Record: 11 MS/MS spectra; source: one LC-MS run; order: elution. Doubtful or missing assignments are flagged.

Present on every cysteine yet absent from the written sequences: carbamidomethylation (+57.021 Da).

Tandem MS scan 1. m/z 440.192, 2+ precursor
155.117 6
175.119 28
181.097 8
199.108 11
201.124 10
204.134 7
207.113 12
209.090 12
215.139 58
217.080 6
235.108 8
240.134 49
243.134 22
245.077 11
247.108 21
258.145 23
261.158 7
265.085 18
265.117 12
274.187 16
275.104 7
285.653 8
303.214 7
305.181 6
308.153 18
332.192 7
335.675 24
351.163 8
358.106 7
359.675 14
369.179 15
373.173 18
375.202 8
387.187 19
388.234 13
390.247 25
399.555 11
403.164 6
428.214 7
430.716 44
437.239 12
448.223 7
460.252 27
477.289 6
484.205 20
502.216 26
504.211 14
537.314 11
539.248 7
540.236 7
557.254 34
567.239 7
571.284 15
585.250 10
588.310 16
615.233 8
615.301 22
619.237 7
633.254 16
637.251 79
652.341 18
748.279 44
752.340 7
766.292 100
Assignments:
- y2 +MD, 265.085
- y5 +KED, 637.251
- y6 +E, 766.292
- b2 +IE, 243.134
- b5 +KED, 615.301
- b5++, 308.153
- y5-H2O, 619.237
- y6-H2O, 748.279
- a2, 215.139
- internal EKE-H2O, 369.179
- internal KED, 373.173
- internal EKE, 387.187
- internal EKED, 502.216
- internal KEDM, 504.211
Peptide matches:
#1 IEKEDMD, 50%
#2 none of these, 50%

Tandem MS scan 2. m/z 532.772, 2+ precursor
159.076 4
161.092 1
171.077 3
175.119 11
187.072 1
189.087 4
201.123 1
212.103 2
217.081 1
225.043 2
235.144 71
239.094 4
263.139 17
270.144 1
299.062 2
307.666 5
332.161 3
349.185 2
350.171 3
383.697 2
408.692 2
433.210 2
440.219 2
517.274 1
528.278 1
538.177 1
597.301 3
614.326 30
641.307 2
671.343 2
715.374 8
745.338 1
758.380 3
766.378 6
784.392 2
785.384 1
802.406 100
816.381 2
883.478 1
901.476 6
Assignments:
- y1 +R, 175.119
- y4 +NLD, 517.274
- y5 +P, 614.326
- y5++, 307.666
- y6 +T, 715.374
- y7 +S, 802.406
- y8 +V, 901.476
- b2 +YV, 263.139
- b3 +S, 350.171
- y5-NH3, 597.301
- y6-H2O++, 349.185
- y7-H2O, 784.392
- y7-NH3, 785.384
- b3-H2O, 332.161
- b4-H2O, 433.210
- a2, 235.144
- internal ST-CO, 161.092
- internal ST-H2O, 171.077
- internal ST, 189.087
- internal PN, 212.103
Peptide matches:
#1 YVSTPNLDR, 99%

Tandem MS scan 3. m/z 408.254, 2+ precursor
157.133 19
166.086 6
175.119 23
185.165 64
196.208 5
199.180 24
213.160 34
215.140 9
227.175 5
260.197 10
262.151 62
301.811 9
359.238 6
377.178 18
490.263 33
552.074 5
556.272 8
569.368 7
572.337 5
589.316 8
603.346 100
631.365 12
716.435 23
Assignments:
- y1 +R, 175.119
- y2 +S, 262.151
- y3 +D, 377.178
- y4 +I, 490.263
- y5 +L, 603.346
- y6 +L, 716.435
- b2 +VL, 213.160
- a2, 185.165
- internal LL-CO, 199.180
- internal LL, 227.175
Peptide matches:
#1 VLLIDSR, 99%

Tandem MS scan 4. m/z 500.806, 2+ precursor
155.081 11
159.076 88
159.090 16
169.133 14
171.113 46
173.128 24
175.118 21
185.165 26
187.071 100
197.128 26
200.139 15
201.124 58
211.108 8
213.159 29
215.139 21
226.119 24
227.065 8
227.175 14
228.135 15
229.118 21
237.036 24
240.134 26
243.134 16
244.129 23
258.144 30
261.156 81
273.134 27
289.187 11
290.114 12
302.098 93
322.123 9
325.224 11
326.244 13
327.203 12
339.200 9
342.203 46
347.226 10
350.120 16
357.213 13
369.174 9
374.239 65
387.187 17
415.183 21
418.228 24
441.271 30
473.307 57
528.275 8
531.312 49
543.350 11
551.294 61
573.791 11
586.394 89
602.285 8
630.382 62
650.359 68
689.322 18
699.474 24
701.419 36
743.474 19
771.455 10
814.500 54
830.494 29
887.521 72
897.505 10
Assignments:
- y3 +AAK, 289.187
- y4 +E, 418.228
- y5 +I, 531.312
- y6 +V, 630.382
- y7 +L, 743.474
- y8 +S, 830.494
- y9 +G, 887.521
- b2 +LG, 171.113
- b3 +S, 258.144
- y2-H2O, 200.139
- y2-NH3, 201.124
- b3-H2O, 240.134
- internal LVI, 326.244
- internal VIE, 342.203
- internal GSLV, 357.213
Peptide matches:
#1 LGSLVIEAAK, 85%
#2 LGSLVLEAAK, 10%
The sequence fits with Ile and with Leu.
Likely also present: GEDILVINK/2 at m/z 500.79, with b2 187.071, y2 261.156, b3 302.098, y3 374.239, b4 415.183, y4 473.307, y5 586.394, y6 699.474, y7 814.500

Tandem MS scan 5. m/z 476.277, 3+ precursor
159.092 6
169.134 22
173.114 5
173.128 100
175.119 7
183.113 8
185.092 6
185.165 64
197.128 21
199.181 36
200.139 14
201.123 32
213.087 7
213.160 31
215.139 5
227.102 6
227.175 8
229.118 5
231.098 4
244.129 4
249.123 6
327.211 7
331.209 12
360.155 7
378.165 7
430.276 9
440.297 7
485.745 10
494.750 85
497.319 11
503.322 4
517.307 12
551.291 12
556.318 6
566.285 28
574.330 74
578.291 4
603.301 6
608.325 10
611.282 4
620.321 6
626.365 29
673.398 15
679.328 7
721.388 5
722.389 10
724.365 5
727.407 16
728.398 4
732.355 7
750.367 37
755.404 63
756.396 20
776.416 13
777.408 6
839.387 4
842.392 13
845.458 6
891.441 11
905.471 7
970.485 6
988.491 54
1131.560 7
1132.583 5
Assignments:
- y5, 620.321
- y7 +GV, 776.416
- y8 +D, 891.441
- y9 +P, 988.491
- y9++, 494.750
- y10++ +I, 551.291
- b2 +IV, 213.160
- y2-H2O, 244.129
- y5-NH3, 603.301
- y9-H2O, 970.485
- y9-H2O++, 485.745
- b11-H2O++, 574.330
- a2, 185.165
Peptide matches:
#1 IVIIPDGVKETDK, 99%

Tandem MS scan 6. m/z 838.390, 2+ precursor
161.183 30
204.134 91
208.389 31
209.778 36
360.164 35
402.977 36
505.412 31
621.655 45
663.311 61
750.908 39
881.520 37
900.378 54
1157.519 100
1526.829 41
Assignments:
- y2 +GK, 204.134
- y6, 663.311
- y10, 1157.519
- b8, 900.378
Peptide matches:
#1 FGSQVHDEIGWSEGK, 90%

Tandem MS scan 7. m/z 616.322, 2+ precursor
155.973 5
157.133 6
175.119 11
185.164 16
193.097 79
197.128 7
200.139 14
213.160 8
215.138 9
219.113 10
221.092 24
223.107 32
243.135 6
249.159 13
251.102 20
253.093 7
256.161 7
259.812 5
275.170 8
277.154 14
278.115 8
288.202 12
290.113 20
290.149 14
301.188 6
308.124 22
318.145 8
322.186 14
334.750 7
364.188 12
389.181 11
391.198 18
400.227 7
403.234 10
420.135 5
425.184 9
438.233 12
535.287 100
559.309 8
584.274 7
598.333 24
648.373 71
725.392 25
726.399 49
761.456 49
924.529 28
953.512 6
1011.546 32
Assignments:
- y3 +GAK, 275.170
- y4 +Y, 438.233
- y5 +P, 535.287
- y6 +L, 648.373
- y7 +I, 761.456
- y8 +Y, 924.529
- y9 +S, 1011.546
- b2 +GY, 221.092
- b3 +S, 308.124
- b5 +YI, 584.274
- y2-H2O, 200.139
- b3-H2O, 290.113
- a2, 193.097
- internal YS-CO, 223.107
- internal YI-CO, 249.159
- internal YS, 251.102
- internal YI, 277.154
- internal PYG, 318.145
- internal SYI, 364.188
- internal PYGA, 389.181
Peptide matches:
#1 GYSYILPYGAK, 99%

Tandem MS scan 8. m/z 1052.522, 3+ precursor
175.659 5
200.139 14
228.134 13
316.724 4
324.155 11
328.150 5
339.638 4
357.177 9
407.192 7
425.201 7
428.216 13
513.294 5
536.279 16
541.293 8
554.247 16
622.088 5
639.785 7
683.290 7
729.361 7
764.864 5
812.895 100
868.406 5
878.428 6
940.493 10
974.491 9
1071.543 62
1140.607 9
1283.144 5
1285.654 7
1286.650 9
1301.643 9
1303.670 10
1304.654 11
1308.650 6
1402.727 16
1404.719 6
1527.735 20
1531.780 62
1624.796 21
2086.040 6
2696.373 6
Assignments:
- y8, 974.491
- y9 +P, 1071.543
- y9++, 536.279
- y11 +TE, 1301.643
- y13 +PE, 1527.735
- y14 +P, 1624.796
- y14++, 812.895
- b2 +NL, 228.134
- b3 +E, 357.177
- b4 +A, 428.216
- b5 +I, 541.293
- b8 +VYH, 940.493
- b10 +LS, 1140.607
- b11 +Y, 1303.670
- b12 +V, 1402.727
- b13 +E, 1531.780
- y15-H2O++, 868.406
- b11-H2O, 1285.654
- b11-NH3, 1286.650
- a2, 200.139
- internal EPP, 324.155
- internal PET, 328.150
- internal PPET, 425.201
- internal PPETE, 554.247
Peptide matches:
#1 NLEAIVYHLSYVEPPETEPPTHYESLK, 99%

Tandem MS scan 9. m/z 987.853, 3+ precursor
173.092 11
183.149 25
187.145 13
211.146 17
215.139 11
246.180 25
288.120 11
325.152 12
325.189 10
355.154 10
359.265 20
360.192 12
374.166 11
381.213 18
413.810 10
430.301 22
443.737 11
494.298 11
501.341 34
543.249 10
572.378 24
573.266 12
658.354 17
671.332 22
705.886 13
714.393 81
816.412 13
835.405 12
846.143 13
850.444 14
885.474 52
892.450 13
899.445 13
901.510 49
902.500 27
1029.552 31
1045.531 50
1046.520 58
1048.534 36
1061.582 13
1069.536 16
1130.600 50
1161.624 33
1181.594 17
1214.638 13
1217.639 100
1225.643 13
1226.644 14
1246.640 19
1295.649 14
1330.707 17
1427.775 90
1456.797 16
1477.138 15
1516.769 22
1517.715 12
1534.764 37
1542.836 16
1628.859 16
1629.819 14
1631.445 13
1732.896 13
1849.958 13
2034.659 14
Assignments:
- y2 +VK, 246.180
- y3 +L, 359.265
- y4 +A, 430.301
- y5 +A, 501.341
- y6 +A, 572.378
- y9 +DDV, 901.510
- y10 +Q, 1029.552
- y11 +T, 1130.600
- y12 +S, 1217.639
- y13 +L, 1330.707
- y14 +P, 1427.775
- y14++, 714.393
- y16 +SN, 1628.859
- y17++ +A, 850.444
- b2 +TL, 215.139
- b9, 885.474
- b10 +Y, 1048.534
- b11 +L, 1161.624
- b15, 1534.764
- b16++ +P, 816.412
- y14-NH3++, 705.886
- y18-NH3++, 892.450
- b13-H2O++, 658.354
- b15-H2O, 1516.769
- a2, 187.145
- internal TA, 173.092
- internal PL-CO, 183.149
- internal PL, 211.146
- internal NPL, 325.189
- internal TASN, 374.166
Peptide matches:
#1 TLKEGGAEVYLTASNPLSTQDDVAAALVK, 99%

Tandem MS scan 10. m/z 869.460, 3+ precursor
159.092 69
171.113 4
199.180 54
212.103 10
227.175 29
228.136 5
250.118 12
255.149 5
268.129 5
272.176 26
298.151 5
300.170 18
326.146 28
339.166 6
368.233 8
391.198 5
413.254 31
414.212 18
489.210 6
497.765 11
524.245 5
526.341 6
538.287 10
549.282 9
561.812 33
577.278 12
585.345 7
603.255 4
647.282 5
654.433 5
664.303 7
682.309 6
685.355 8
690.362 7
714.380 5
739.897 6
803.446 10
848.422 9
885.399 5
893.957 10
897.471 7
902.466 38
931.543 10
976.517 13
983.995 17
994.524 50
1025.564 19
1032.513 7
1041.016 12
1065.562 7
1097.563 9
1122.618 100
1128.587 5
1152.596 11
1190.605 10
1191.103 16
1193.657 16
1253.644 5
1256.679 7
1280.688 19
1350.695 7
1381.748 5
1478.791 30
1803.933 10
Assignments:
- y4, 585.345
- y5 +E, 714.380
- y8 +PTL, 1025.564
- y9 +P, 1122.618
- y9++, 561.812
- y10 +A, 1193.657
- y11 +S, 1280.688
- y12 +T, 1381.748
- y13 +P, 1478.791
- y13++, 739.897
- y16 +PNN, 1803.933
- y16++, 902.466
- y17++ +Y, 983.995
- y18++ +N, 1041.016
- y19++ +I, 1097.563
- y20++ +W, 1190.605
- b2 +II, 227.175
- b3 +W, 413.254
- b4 +I, 526.341
- b6 +NY, 803.446
- b9 +PNN, 1128.587
- y16-NH3++, 893.957
- y18-NH3++, 1032.513
- a2, 199.180
- internal PN, 212.103
- internal IN, 228.136
- internal IW-CO, 272.176
- internal IW, 300.170
- internal PNN, 326.146
- internal INY, 391.198
- internal WIN, 414.212
- internal NYPN, 489.210
- internal PNNPT, 524.245
- internal PPTLE, 538.287
- internal WINY, 577.278
- internal PPTLEF, 685.355
- imm(W), 159.092
- y20++ iso1, 1191.103
Peptide matches:
#1 IIWINYPNNPTSAPPTLEFYKK, 99%

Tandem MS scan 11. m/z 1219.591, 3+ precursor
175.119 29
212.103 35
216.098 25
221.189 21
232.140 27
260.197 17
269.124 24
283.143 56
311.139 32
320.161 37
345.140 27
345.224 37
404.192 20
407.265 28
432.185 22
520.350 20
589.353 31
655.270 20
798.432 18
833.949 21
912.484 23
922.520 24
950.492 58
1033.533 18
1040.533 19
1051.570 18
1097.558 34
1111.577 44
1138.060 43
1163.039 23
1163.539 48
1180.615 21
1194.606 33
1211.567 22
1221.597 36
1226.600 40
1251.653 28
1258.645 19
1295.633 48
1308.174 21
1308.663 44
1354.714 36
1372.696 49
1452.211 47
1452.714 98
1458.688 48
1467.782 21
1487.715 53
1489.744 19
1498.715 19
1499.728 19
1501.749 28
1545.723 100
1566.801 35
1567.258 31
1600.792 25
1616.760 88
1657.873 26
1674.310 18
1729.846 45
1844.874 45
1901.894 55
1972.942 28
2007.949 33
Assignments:
- y1 +R, 175.119
- y8, 950.492
- y9 +F, 1097.558
- y10 +E, 1226.600
- y11 +K, 1354.714
- y12 +L, 1467.782
- y19++, 1138.060
- y20++ +I, 1194.606
- y22++ +NL, 1308.174
- y24++ +CQ, 1452.211
- y25++ +V, 1501.749
- b2 +FY, 311.139
- b5 +SQE, 655.270
- a2, 283.143
- internal SQE, 345.140
- y24++ iso1, 1452.714
Peptide matches:
#1 FYSQEVCQNLISYDAEELLKEFPYLSSEVR, 90%

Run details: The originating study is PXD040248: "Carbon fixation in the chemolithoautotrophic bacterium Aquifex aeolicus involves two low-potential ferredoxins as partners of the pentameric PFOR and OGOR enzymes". Species: Aquifex aeolicus. The sample: strain: VF5; material: cells; medium: SME mineral medium with H2/CO2 and thiosulfate; time: late exponential phase; extract: soluble fraction. Proteolytic enzyme: trypsin. How were the spectra acquired? On Q Exactive, using HCD.